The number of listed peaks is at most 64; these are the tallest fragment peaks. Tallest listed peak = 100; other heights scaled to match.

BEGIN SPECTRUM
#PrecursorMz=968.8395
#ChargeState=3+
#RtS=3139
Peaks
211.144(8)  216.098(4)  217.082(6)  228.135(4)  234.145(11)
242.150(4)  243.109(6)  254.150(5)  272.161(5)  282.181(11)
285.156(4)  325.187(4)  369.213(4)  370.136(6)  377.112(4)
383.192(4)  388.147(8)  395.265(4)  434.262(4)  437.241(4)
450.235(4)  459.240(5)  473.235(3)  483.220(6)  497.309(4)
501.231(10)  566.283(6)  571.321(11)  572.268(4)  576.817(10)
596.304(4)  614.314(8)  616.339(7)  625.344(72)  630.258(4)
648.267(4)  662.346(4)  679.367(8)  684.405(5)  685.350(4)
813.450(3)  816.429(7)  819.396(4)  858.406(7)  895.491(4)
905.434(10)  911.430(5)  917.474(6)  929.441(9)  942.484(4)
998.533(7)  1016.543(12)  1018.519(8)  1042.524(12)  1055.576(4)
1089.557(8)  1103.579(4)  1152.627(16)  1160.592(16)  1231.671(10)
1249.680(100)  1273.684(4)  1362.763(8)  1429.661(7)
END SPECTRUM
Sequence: ALSEC(+57.02)SPLAIN(+0.98)GSGALLPPLEEIHTVSK
Assignment confidence: very likely
Not ruled out: n/a
Formula: C127H210N32O43S
Error: +0.6 ppm
Matched intensity: 69%
Backbone bonds with an ion: 16 of 27
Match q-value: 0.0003
Protein match: NAD-dependent malic enzyme (maeA, B6EK11)
Protein positions: 490-517
Protein's organism: Aliivibrio salmonicida
Residues whose order the peaks leave open: A1-S3, E4-S6, P7-L8, N11-A15, T25-V26, S27-K28
Explained peaks: 211.144 is int. PL; 216.098 is int. SGA; 217.082 is int. SE; 234.145 is y2; 242.150 is int. GAL; 254.150 is b3-H2O; 272.161 is b3; 282.181 is int. PLA; 369.213 is int. SPLA; 377.112 is int. SEC(+57.02); 383.192 is b4-H2O; 395.265 is int. PLAI; 434.262 is y4; 437.241 is int. PPLE; 566.283 is int. PPLEE; 571.321 is y5; 576.817 is y10(2+); 616.339 is y11-H2O(2+); 625.344 is y11(2+); 630.258 is b6-H2O; 648.267 is b6; 679.367 is int. PPLEEI; 684.405 is y6; 813.450 is y7; 858.406 is b8; 911.430 is b9-H2O; 929.441 is b9; 942.484 is y8; 1042.524 is b10; 1055.576 is y9; 1152.627 is y10; 1231.671 is y11-H2O; 1249.680 is y11; 1362.763 is y12; 1429.661 is b15

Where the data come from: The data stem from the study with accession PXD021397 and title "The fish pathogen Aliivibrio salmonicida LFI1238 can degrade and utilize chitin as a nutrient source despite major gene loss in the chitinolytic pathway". The sample material stems from Aliivibrio salmonicida LFI1238. The sample: strain: LFI1238; medium: minimal medium with 1% beta-chitin as sole carbon source; time: mid-exponential phase. Enzyme used for proteolysis: trypsin. Fragmentation was carried out by HCD, with Q Exactive as the instrument.